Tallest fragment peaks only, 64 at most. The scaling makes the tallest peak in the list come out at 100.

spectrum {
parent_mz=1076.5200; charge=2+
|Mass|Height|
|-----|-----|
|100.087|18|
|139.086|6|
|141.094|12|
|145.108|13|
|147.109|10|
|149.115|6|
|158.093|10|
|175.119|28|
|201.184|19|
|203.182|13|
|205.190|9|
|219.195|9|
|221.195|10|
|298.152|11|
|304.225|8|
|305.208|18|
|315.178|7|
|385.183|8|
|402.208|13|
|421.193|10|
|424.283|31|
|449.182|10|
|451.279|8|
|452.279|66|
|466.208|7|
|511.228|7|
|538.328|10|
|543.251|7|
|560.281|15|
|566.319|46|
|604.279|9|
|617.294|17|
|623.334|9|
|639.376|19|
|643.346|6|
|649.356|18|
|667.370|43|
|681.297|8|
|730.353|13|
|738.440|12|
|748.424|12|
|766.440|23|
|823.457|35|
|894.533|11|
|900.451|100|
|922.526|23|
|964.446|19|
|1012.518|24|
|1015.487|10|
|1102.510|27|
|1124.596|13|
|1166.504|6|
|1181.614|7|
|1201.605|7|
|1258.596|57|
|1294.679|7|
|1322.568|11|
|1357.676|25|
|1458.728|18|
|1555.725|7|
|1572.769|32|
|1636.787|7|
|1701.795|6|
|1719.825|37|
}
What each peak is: y1 (175.119); y4 (466.208); b1 (452.279); b2 (566.319); b3 (667.370); b4 (766.440); b5 (823.457); b6 (922.526); b8 (1124.596); b9 (1181.614); b10 (1294.679); y1-NH3 (158.093); y3-CH4SO (315.178); y4-CH4SO (402.208); y4-NH3 (449.182); y6-CH4SO (560.281); y10-CH4SO (964.446); y12-CH4SO (1166.504); b3-H2O (649.356); b4-H2O (748.424); a1 (424.283); a2 (538.328); a3 (639.376); a4 (738.440); a6 (894.533)
Plausible peptides: {"(itraq8)-FNTVGVSDGISM(ox)GTSGM(ox)R": "99%"}
Monoisotopic mass: 2151.0243 Da | Error: +0.5 ppm | Bond coverage: 11 of 17 | Source protein: Dihydroxy-acid/6-phosphogluconate dehydratase N-terminal domain-containing protein (PTTT1_LOCUS13352, A0A8J9X4X7) | Location: 66-83 | Protein's organism: Phaeodactylum tricornutum | Measured neutral mass: 2151.025 Da

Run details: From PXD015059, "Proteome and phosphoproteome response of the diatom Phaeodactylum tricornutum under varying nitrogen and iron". The material is from Phaeodactylum tricornutum. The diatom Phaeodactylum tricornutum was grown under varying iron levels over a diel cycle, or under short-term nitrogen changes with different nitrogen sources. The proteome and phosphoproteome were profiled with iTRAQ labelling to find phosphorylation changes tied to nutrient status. Experimental condition: material: cells. The digest was prepared with trypsin. The instrument was LTQ Orbitrap Velos.